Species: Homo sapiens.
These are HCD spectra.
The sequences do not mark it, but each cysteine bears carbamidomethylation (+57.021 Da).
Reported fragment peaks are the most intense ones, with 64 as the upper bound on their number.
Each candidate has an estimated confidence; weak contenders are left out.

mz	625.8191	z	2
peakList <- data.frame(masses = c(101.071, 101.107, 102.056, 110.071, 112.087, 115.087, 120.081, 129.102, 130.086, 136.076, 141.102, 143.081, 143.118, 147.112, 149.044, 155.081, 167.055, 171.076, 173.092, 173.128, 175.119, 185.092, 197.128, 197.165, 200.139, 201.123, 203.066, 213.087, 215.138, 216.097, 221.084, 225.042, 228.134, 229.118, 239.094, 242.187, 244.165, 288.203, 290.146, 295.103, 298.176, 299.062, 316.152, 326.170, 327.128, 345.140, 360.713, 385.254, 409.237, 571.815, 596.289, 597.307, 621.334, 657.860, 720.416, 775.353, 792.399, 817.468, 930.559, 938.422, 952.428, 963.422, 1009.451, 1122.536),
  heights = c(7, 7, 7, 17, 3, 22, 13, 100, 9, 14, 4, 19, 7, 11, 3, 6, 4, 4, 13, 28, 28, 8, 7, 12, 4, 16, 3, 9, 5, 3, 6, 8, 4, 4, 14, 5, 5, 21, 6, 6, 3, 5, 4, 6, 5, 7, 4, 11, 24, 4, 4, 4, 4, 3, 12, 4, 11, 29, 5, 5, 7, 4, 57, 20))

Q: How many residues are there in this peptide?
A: Length: 11 residues.

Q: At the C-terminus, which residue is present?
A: The residue is arginine (R).

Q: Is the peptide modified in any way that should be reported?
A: No, none.

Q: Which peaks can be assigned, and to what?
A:
| m/z | ion |
|---|---|
| 175.12 | y1 |
| 288.20 | y2 |
| 621.33 | y5 |
| 792.40 | y7 |
| 952.43 | y8 |
| 1009.45 | y9 |
| 1122.54 | y10 |
| 242.19 | b2 |
| 101.11 | a1 |
| 102.06 | Imm-E |
| 112.09 | Imm-R-NH3 |
| 120.08 | Imm-F |

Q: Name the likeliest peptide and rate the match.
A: KIGCGNFGELR
Confidence in the match: 99%
Not ruled out: none

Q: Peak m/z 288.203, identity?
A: The peak at m/z 288.203 is the ion y2, which here means the last 2 residues (LR), charge 1+.

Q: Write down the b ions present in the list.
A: b2.